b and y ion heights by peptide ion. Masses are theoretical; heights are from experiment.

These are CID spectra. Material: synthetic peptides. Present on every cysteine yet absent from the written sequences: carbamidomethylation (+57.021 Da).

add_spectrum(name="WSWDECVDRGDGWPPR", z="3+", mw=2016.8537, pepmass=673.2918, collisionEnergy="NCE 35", MZ=[272.172, 274.119, 369.224, 460.198, 470.741, 528.255, 555.304, 575.225, 577.789, 612.325, 617.751, 646.262, 657.804, 703.775, 704.267, 722.325, 727.352, 732.286, 779.839, 784.374, 825.326, 864.298, 872.878, 873.852, 916.394, 922.378, 940.475, 1078.393], I=[20, 40, 210, 20, 90, 130, 40, 30, 80, 110, 30, 90, 110, 40, 50, 170, 30, 10, 420, 50, 100, 20, 999, 200, 340, 40, 10, 10], assignment=["y2+", "b2+", "y3+", "b3+", "y8++", "y9++", "y4+", "b4+", "y10++", "y5+", "b9++", "b10++", "y11++", "b11++", "b5+", "y12++", "y6+", "b12++", "y13++", "y7+", "b13++", "b6+", "y14++", "b14++", "y15++", "b15++", "y8+", "b8+"])

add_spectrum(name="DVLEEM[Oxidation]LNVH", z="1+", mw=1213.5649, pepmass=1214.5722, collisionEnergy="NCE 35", MZ=[369.188, 457.229, 482.272, 586.272, 629.308, 733.307, 758.350, 846.391, 887.393, 960.434, 1000.477, 1059.503, 1099.545], I=[20, 20, 60, 80, 80, 110, 90, 190, 80, 220, 110, 999, 210], assignment=["y3+", "b4+", "y4+", "b5+", "y5+", "b6+", "y6+", "b7+", "y7+", "b8+", "y8+", "b9+", "y9+"])

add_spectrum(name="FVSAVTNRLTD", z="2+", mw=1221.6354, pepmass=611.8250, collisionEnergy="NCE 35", MZ=[235.092, 247.144, 334.176, 348.177, 405.213, 409.722, 438.240, 445.241, 488.757, 494.782, 504.282, 538.291, 545.306, 605.329, 618.321, 719.372, 818.437, 875.473, 889.474, 976.506, 988.557], I=[140, 120, 40, 50, 90, 20, 50, 20, 150, 140, 270, 40, 999, 10, 110, 659, 230, 130, 110, 589, 400], assignment=["y2+", "b2+", "b3+", "y3+", "b4+", "y7++", "b8++", "y8++", "y9++", "b9++", "b5+", "y10++", "b10++", "b6+", "y5+", "b7+", "y7+", "b8+", "y8+", "y9+", "b9+"])

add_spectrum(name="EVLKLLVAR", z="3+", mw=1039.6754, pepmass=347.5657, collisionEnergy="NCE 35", MZ=[173.116, 175.119, 229.118, 246.156, 286.200, 342.202, 345.224, 350.247, 406.789, 458.309, 571.393], I=[270, 999, 166, 500, 146, 62, 104, 125, 270, 187, 42], assignment=["y3++", "y1+", "b2+", "y2+", "y5++", "b3+", "y3+", "y6++", "y7++", "y4+", "y5+"])

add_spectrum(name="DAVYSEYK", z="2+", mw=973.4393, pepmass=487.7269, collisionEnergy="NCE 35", MZ=[187.071, 286.140, 310.176, 394.695, 439.219, 449.203, 526.251, 665.278, 689.314, 788.383, 828.341], I=[220, 310, 40, 90, 20, 70, 150, 20, 999, 380, 20], assignment=["b2+", "b3+", "y2+", "y6++", "y3+", "b4+", "y4+", "b6+", "y5+", "y6+", "b7+"])

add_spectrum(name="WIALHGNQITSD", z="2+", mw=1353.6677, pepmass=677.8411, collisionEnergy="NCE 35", MZ=[221.077, 300.171, 322.124, 371.208, 396.711, 435.209, 436.199, 460.741, 484.292, 492.741, 517.283, 528.259, 563.267, 567.806, 584.801, 611.322, 621.351, 734.332, 792.415, 871.390, 920.474, 984.474, 1033.558, 1055.512, 1134.605, 1168.596], I=[180, 140, 340, 70, 10, 110, 20, 80, 30, 30, 130, 20, 160, 519, 40, 410, 160, 100, 70, 60, 320, 100, 999, 380, 310, 20], assignment=["y2+", "b2+", "y3+", "b3+", "b7++", "y4+", "y8++", "b8++", "b4+", "y9++", "b9++", "y10++", "y5+", "b10++", "y11++", "b11++", "b5+", "y7+", "b7+", "y8+", "b8+", "y9+", "b9+", "y10+", "b10+", "y11+"])

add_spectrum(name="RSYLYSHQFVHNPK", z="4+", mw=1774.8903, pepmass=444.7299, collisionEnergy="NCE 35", MZ=[147.113, 198.783, 244.140, 248.137, 290.492, 297.672, 336.179, 342.179, 345.838, 358.208, 365.189, 371.206, 385.695, 394.861, 407.204, 419.544, 427.884, 435.235, 454.225, 457.239, 473.570, 495.267, 503.764, 511.585, 518.254, 520.288, 543.936, 547.281, 591.788, 594.336, 628.812, 641.322, 683.351, 685.354, 709.852, 741.404, 766.886, 770.383, 869.463], I=[30, 10, 100, 70, 10, 10, 100, 20, 10, 140, 130, 40, 50, 30, 709, 250, 30, 160, 10, 30, 130, 310, 420, 230, 220, 769, 90, 909, 450, 30, 999, 120, 150, 70, 40, 70, 30, 40, 60], assignment=["y1+", "y5+++", "b2+", "y4++", "y7+++", "y5++", "y8+++", "b5++", "b8+++", "y3+", "y9+++", "y6++", "b6++", "b9+++", "b3+", "y10+++", "b10+++", "y7++", "b7++", "y11+++", "b11+++", "y4+", "y8++", "b12+++", "b8++", "b4+", "b13+++", "y9++", "b9++", "y5+", "y10++", "b10++", "b5+", "y11++", "b11++", "y6+", "y12++", "b6+", "y7+"])

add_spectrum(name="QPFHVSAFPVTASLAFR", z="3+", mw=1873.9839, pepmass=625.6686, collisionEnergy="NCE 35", MZ=[322.187, 332.692, 383.216, 384.195, 393.224, 457.730, 481.277, 506.309, 554.811, 555.790, 590.330, 593.341, 606.314, 609.314, 633.846, 641.833, 664.378, 683.380, 685.349, 741.891, 751.909, 765.425, 767.383, 777.409, 825.444, 850.943, 864.494, 873.970, 914.452, 961.547, 1110.573], I=[220, 10, 100, 10, 430, 120, 999, 210, 40, 170, 30, 480, 70, 30, 90, 50, 260, 30, 60, 80, 60, 500, 80, 120, 300, 50, 100, 20, 170, 210, 20], assignment=["y2+", "y6++", "y7++", "b7++", "y3+", "b8++", "y9++", "y4+", "y10++", "b10++", "y11++", "y5+", "b11++", "b5+", "y12++", "b12++", "y6+", "y13++", "b13++", "b14++", "y14++", "y7+", "b7+", "b15++", "y15++", "b16++", "y8+", "y16++", "b8+", "y9+", "b10+"])

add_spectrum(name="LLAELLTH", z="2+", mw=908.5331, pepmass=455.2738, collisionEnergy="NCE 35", MZ=[156.077, 227.175, 257.124, 298.213, 342.190, 370.208, 398.732, 427.255, 483.293, 540.339, 612.335, 653.423, 683.372, 796.456], I=[20, 350, 60, 60, 260, 130, 90, 140, 90, 50, 120, 60, 999, 50], assignment=["y1+", "b2+", "y2+", "b3+", "y6++", "y3+", "y7++", "b4+", "y4+", "b5+", "y5+", "b6+", "y6+", "y7+"])

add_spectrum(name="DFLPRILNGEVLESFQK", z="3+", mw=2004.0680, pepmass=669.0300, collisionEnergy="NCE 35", MZ=[263.103, 376.187, 422.240, 425.737, 428.258, 485.279, 490.258, 509.272, 513.790, 518.769, 575.791, 578.311, 627.846, 629.341, 632.333, 638.314, 684.388, 742.425, 748.909, 751.398, 792.425, 815.452, 850.467, 855.509, 865.959, 871.994, 929.989, 969.552, 1036.531, 1150.574, 1155.616, 1254.684], I=[177, 187, 83, 94, 21, 21, 10, 198, 31, 21, 52, 156, 603, 94, 21, 333, 114, 31, 198, 489, 104, 999, 177, 62, 31, 302, 250, 31, 21, 21, 73, 31], assignment=["b2+", "b3+", "y3+", "y7++", "b7++", "b8++", "y8++", "y4+", "b9++", "y9++", "y10++", "b10++", "b11++", "b5+", "y11++", "y5+", "b12++", "b6+", "b13++", "y6+", "b14++", "y14++", "y7+", "b7+", "b15++", "y15++", "b16++", "b8+", "y9+", "y10+", "b10+", "b11+"])

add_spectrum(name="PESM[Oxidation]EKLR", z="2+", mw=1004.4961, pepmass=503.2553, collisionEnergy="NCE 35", MZ=[175.119, 227.103, 288.203, 314.135, 390.208, 416.298, 454.729, 461.170, 545.341, 590.213, 692.376, 718.308, 779.408, 831.392, 908.451], I=[100, 400, 100, 100, 599, 250, 300, 50, 150, 100, 100, 100, 999, 150, 200], assignment=["y1+", "b2+", "y2+", "b3+", "y6++", "y3+", "y7++", "b4+", "y4+", "b5+", "y5+", "b6+", "y6+", "b7+", "y7+"])

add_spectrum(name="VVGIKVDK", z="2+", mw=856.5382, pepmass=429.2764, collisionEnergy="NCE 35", MZ=[147.113, 199.144, 256.166, 262.140, 330.208, 361.208, 369.250, 379.742, 489.303, 596.413, 602.387, 659.409, 711.440, 758.477], I=[40, 190, 30, 10, 200, 30, 20, 280, 70, 10, 30, 999, 110, 50], assignment=["y1+", "b2+", "b3+", "y2+", "y6++", "y3+", "b4+", "y7++", "y4+", "b6+", "y5+", "y6+", "b7+", "y7+"])

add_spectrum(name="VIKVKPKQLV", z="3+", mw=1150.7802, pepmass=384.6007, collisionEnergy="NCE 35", MZ=[118.086, 171.131, 213.160, 231.170, 284.713, 292.692, 333.239, 341.255, 356.739, 397.287, 406.274, 440.323, 461.316, 470.321, 487.324, 517.858, 526.863, 568.418, 584.377, 712.472, 811.540], I=[55, 27, 137, 41, 55, 150, 96, 96, 219, 547, 41, 55, 123, 999, 27, 862, 493, 55, 137, 27, 41], assignment=["y1+", "b3++", "b2+", "y2+", "b5++", "y5++", "b6++", "b3+", "y6++", "b7++", "y7++", "b4+", "b8++", "y8++", "y4+", "b9++", "y9++", "b5+", "y5+", "y6+", "y7+"])

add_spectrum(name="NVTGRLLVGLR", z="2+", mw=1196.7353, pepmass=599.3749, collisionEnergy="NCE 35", MZ=[175.119, 214.119, 288.203, 315.166, 345.224, 413.785, 427.266, 442.295, 444.293, 492.819, 512.319, 528.289, 542.353, 557.377, 641.373, 670.461, 754.457, 826.562, 853.525, 883.584, 910.547, 984.631, 1023.631], I=[222, 166, 55, 55, 333, 55, 83, 83, 416, 250, 55, 305, 194, 333, 111, 611, 333, 55, 611, 28, 278, 55, 999], assignment=["y1+", "b2+", "y2+", "b3+", "y3+", "y7++", "b8++", "y8++", "y4+", "y9++", "b10++", "b5+", "y10++", "y5+", "b6+", "y6+", "b7+", "y7+", "b8+", "y8+", "b9+", "y9+", "b10+"])